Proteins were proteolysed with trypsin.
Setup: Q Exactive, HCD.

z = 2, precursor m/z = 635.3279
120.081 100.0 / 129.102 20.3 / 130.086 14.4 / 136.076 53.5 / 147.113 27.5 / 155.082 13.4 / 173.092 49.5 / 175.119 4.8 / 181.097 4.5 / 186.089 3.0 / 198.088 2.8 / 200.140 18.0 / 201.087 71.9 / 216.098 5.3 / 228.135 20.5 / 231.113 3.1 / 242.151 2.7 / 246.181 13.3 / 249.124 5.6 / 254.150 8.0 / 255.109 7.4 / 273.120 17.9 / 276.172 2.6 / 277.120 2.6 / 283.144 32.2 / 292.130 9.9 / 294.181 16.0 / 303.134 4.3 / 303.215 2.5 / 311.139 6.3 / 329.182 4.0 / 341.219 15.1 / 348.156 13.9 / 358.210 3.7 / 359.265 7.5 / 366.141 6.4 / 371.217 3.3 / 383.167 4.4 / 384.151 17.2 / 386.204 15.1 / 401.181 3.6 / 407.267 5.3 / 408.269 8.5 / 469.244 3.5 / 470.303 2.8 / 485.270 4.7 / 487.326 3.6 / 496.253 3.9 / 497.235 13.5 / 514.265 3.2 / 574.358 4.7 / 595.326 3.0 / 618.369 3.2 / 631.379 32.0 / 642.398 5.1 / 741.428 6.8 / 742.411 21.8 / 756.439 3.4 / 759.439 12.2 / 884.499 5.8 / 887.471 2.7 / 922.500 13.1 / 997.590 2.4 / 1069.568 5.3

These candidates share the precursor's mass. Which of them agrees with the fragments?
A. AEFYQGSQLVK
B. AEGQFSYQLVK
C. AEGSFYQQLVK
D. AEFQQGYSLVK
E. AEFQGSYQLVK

A

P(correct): 99%
Fragment matches: 120.08 -> imm(F), 129.10 -> y1-H2O, 130.09 -> y1-NH3, 136.08 -> imm(Y), 147.11 -> y1, 173.09 -> a2, 186.09 -> internal QG, 198.09 -> internal SQ-H2O, 201.09 -> b2, 216.10 -> internal SQ, 242.15 -> internal QL, 246.18 -> y2, 249.12 -> internal EF-CO, 255.11 -> internal QGS-H2O, 273.12 -> internal QGS, 277.12 -> internal EF, 283.14 -> internal FY-CO, 292.13 -> internal YQ, 311.14 -> internal FY, 329.18 -> internal SQL, 341.22 -> internal QLV, 348.16 -> b3, 359.27 -> y3, 371.22 -> y7-H2O^2, 386.20 -> internal GSQL, 401.18 -> internal QGSQ, 470.30 -> y4-NH3, 487.33 -> y4, 574.36 -> y5, 631.38 -> y6, 741.43 -> y7-H2O, 742.41 -> y7-NH3, 759.44 -> y7, 922.50 -> y8, 1069.57 -> y9